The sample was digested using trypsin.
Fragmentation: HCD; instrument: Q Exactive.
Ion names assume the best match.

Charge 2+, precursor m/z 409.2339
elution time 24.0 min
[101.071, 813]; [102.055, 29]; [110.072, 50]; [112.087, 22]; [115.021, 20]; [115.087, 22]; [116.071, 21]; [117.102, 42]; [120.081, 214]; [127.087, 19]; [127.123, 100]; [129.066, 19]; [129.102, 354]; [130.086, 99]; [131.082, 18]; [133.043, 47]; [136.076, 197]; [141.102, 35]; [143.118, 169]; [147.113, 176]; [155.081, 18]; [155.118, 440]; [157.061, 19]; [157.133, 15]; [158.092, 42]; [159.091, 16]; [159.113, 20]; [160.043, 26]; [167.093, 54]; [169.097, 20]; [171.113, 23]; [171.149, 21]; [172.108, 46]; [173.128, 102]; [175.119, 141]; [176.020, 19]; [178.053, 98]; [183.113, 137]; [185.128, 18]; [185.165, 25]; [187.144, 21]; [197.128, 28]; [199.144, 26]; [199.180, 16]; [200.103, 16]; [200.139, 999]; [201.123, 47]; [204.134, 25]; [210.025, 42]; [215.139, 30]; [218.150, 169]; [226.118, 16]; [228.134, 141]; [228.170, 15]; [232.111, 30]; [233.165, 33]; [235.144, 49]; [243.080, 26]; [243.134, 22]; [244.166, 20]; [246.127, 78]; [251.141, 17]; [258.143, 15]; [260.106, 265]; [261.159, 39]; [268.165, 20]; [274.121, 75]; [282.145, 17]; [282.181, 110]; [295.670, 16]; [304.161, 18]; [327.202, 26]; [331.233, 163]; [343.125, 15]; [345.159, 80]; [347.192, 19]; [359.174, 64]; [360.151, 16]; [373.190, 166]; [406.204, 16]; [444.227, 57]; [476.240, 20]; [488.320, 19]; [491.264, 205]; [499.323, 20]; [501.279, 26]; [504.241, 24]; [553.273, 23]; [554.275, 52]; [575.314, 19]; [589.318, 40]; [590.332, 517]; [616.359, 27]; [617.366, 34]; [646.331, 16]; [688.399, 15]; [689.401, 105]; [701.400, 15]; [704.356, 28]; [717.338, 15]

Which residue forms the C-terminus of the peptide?
Lysine, K.

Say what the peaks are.
147.113 = y1, 218.150 = y2, 331.233 = y3, 491.264 = y4, 590.332 = y5, 295.670 = y5^2, 689.401 = y6, 129.066 = b1, 228.134 = b2, 327.202 = b3, 129.102 = y1-18, 130.086 = y1-17, 201.123 = y2-17, 101.071 = a1, 200.139 = a2, 157.133 = int(LA-28), 171.149 = int(VV-28), 185.128 = int(LA), 199.144 = int(VV), 232.111 = int(VC(cam)-28), 246.127 = int(C(cam)L-28), 260.106 = int(VC(cam)), 274.121 = int(C(cam)L), 345.159 = int(C(cam)LA), 359.174 = int(VVC(cam)), 373.190 = int(VC(cam)L), 444.227 = int(VC(cam)LA), 133.043 = Imm-C(cam)

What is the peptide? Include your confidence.
(cam)-AVVC(cam)LAK
Confidence: 85%